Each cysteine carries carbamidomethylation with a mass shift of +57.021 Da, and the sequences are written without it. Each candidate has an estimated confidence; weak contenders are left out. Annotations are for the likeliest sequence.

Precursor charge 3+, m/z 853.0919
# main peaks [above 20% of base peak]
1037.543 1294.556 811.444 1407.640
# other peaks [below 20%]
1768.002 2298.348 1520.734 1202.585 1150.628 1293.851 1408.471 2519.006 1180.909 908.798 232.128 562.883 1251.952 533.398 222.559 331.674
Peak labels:
811.444 → y6
1037.543 → y8
1150.628 → y9
1294.556 → b10
1407.640 → b11
1520.734 → b12
Candidates:
* RVFIMDNCEELIPEYLNFVR, probability 0.60

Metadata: Material from Sparus aurata was analysed. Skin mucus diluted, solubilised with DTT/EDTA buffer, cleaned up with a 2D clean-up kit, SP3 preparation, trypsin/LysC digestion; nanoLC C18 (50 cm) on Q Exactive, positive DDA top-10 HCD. The sample: material: skin mucus; treatment: hypoxia. Proteins were proteolysed with trypsin. Instrument of acquisition: Q Exactive.